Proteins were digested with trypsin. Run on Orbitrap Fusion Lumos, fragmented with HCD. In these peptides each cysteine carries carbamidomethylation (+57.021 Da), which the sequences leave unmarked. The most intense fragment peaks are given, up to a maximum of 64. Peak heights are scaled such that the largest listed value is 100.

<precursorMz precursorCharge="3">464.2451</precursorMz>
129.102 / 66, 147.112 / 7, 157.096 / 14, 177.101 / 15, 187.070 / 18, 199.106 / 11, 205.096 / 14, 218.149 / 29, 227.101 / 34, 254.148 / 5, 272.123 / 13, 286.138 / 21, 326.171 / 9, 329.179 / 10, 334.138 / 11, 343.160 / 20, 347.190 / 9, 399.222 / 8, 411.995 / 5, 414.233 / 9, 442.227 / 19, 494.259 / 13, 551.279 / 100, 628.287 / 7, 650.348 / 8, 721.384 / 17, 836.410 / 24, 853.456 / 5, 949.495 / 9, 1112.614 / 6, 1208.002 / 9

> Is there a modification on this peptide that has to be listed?
Negative.

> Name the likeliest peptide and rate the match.
GVDAVIDAVGFEAK (confidence 99%)

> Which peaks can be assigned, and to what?
- 129.102: a2
- 147.112: y1
- 157.096: b2
- 177.101: internal-GF-28
- 187.070: internal-DA
- 205.096: internal-GF
- 218.149: y2
- 272.123: b3
- 286.138: internal-VDA
- 329.179: y3-18
- 334.138: internal-GFE
- 343.160: b4
- 347.190: y3
- 399.222: internal-DAVI
- 414.233: a5
- 442.227: b5
- 494.259: y4
- 551.279: y5
- 650.348: y6
- 721.384: y7
- 836.410: y8
- 949.495: y9

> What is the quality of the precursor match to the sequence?
We calculate m/z 464.2453, so the error is -0.4 ppm.

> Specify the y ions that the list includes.
y1, y2, y3, y4, y5, y6, y7, y8 and y9.

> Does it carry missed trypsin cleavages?
Missed cleavages: none.